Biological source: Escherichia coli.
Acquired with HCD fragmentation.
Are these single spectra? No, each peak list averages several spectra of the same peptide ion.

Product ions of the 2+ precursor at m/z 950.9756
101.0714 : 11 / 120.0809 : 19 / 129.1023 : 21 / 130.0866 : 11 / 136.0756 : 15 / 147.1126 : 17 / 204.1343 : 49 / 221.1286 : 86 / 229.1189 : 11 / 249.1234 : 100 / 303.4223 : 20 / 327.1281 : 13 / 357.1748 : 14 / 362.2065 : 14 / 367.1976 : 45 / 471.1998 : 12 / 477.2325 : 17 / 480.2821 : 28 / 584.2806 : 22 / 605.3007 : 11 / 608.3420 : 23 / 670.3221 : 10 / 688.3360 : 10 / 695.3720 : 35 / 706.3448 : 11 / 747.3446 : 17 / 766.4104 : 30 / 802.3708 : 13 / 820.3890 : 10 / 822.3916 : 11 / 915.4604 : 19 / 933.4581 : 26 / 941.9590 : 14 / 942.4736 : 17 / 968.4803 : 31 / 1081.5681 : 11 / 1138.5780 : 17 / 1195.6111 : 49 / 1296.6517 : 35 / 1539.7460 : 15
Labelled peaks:
147.1126,y1
204.1343,y2
367.1976,y3
480.2821,y4
608.3420,y6
695.3720,y7
766.4104,y8
1081.5681,y10
1195.6111,y12
1296.6517,y13
1539.7460,y15
249.1234,b2
362.2065,b3
477.2325,b4
706.3448,b6
820.3890,b8
129.1023,y1-H2O
130.0866,y1-NH3
688.3360,b6-H2O
802.3708,b8-H2O
221.1286,a2
229.1189,LD internal
357.1748,LDQ internal
101.0714,imm(Q)
120.0809,imm(F)
136.0756,imm(Y)
Best match: TFLDQTGGL(+15.99)WASGALYGK (99%)
Modifications: oxidation on L9 | Elemental formula: C87H129N21O27 | Calculated monoisotopic mass: 1899.9367 Da | Share of listed intensity explained: 75% | Cleavages seen: 13 of 17 | Source protein: NAD(P)H dehydrogenase (quinone) (wrbA, P0A8G6) | Organism: Escherichia coli | Residues whose order the peaks leave open: T1-F2, L9-W10, G13-A14